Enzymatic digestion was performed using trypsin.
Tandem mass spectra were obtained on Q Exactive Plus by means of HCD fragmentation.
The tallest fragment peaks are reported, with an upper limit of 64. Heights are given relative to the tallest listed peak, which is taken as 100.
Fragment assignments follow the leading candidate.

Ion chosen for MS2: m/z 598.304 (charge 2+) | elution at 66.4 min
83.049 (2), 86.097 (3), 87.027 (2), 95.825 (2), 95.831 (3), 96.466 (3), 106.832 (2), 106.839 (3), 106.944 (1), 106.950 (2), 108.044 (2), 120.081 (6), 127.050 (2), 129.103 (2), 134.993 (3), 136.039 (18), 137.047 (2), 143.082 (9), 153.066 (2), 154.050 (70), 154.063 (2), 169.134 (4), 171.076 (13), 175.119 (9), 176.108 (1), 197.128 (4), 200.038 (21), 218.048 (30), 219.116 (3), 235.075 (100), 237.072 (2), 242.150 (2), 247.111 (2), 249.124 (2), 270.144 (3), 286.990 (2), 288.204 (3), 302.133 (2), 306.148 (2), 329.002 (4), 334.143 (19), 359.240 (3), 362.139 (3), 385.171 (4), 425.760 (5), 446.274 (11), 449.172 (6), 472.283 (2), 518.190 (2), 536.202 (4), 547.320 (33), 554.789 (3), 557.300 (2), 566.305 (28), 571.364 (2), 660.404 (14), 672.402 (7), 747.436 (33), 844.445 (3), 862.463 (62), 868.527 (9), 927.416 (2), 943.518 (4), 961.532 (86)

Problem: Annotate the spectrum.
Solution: imm L/I = 86.10; b2-CH4SO = 171.08; y1 = 175.12; int M(+15.99)V-CO = 219.12; b2 = 235.08; int M(+15.99)V = 247.11; b3-CH4SO = 270.14; y2 = 288.20; int VDS = 302.13; a3 = 306.15; b3 = 334.14; y3 = 359.24; int M(+15.99)VD = 362.14; b4-CH4SO = 385.17; y4 = 446.27; b4 = 449.17; b5-H2O = 518.19; b5 = 536.20; y5 = 547.32; y10++ = 554.79; parent-CH4SO++ = 566.31; y6 = 660.40; y7 = 747.44; y8-H2O = 844.45; y8 = 862.46; y9-H2O = 943.52; y9 = 961.53

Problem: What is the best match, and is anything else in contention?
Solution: SM(+15.99)VDSITSALR (prob. 0.99)

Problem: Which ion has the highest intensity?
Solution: Ion: b2. m/z: 235.075. Corresponds to the first 2 residues (SM), charge 1+.